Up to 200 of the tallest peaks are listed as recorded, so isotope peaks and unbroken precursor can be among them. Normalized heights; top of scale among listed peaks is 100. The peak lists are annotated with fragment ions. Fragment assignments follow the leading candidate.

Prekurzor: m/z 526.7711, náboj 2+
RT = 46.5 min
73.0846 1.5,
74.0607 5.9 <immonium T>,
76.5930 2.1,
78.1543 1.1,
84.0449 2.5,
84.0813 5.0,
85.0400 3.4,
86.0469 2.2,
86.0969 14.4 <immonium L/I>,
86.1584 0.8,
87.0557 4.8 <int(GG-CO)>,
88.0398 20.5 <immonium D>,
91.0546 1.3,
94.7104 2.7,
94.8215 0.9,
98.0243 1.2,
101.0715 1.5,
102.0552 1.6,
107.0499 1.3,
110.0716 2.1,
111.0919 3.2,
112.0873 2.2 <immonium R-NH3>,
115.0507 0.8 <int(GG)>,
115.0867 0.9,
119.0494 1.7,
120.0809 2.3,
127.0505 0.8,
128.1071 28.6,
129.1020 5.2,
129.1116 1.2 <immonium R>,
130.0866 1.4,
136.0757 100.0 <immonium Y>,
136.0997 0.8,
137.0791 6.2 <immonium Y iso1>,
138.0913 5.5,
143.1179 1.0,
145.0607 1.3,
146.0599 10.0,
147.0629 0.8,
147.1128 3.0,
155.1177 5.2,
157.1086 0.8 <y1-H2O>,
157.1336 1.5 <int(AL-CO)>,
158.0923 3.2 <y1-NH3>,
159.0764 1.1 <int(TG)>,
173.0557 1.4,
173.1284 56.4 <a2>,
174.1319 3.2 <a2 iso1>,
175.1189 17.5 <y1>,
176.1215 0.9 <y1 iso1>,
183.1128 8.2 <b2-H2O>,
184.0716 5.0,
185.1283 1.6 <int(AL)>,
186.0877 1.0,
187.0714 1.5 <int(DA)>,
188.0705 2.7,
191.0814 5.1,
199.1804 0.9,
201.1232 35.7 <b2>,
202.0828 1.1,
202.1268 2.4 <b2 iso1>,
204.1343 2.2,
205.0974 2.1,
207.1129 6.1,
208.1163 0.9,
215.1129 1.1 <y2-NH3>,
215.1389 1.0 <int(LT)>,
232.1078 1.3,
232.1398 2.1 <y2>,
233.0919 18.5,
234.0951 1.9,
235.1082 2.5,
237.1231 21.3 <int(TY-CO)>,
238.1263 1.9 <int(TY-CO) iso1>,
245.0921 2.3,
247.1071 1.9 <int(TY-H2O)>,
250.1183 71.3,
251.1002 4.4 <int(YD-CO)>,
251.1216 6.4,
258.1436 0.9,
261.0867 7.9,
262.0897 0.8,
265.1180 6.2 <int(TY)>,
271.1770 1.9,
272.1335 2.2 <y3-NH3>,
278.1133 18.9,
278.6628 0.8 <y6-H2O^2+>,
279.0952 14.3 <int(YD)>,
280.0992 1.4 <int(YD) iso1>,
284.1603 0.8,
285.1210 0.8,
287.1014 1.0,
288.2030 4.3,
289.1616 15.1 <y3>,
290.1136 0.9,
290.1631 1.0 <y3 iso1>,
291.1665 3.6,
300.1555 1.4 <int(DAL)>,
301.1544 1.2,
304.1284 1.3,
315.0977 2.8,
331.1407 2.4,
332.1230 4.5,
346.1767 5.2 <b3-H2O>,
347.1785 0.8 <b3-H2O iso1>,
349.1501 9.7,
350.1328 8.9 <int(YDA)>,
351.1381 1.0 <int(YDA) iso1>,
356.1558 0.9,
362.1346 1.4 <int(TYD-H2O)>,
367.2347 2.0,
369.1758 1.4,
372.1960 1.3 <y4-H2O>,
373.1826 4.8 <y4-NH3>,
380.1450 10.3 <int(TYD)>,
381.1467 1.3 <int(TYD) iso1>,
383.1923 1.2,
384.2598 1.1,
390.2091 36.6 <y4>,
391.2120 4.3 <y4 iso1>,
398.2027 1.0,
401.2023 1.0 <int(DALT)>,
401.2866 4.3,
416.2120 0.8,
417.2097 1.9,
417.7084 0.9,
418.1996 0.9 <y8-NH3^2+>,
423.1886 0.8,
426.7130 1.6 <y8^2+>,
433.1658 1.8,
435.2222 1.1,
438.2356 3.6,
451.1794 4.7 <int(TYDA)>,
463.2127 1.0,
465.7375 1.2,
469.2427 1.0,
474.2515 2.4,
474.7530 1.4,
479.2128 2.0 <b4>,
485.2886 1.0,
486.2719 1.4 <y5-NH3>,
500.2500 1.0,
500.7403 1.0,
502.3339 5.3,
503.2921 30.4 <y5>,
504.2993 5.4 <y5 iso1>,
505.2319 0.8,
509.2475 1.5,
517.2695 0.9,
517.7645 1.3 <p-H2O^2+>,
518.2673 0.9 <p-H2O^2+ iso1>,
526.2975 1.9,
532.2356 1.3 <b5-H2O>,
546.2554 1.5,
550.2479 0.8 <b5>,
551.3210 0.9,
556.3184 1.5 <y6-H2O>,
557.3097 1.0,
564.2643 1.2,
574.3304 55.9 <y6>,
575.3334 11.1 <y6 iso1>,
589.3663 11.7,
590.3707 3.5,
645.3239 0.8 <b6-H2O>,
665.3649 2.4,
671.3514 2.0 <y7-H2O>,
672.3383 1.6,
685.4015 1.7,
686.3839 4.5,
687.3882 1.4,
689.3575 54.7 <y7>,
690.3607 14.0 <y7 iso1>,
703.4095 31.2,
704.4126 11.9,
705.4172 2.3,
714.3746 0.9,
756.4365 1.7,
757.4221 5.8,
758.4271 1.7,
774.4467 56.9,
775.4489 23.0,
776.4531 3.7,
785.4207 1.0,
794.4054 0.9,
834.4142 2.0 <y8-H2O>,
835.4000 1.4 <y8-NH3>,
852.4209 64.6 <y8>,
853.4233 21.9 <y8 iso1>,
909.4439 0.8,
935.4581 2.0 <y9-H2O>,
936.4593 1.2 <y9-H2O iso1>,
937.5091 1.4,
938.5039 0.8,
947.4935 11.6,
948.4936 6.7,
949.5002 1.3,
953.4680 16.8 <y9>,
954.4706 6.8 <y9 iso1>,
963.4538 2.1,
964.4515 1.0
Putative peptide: VTYDALTGGR
Match probability: 99%
Monoisotopic mass: 1051.5298 Da
Intensity explained: 58%
Protein: Outer membrane protein beta-barrel domain-containing protein (PBR_1803, D8DUQ2)
Location: 629-638
Protein's organism: Segatella baroniae
Measured neutral mass: 1051.528 Da
Looks chimeric with: NYANSTLLR/2 at m/z 526.28, with b2 278.11, y2 288.20, b3 349.15, y3 401.29, y4 502.33, y5 589.37, y6 703.41, y7 774.45, y8 937.51

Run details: Material from Segatella baroniae B14 was analysed. Experimental condition: strain: B14; material: cells; medium: M2-B. The digest was prepared with trypsin. Instrument = Q Exactive HF; fragmentation = HCD.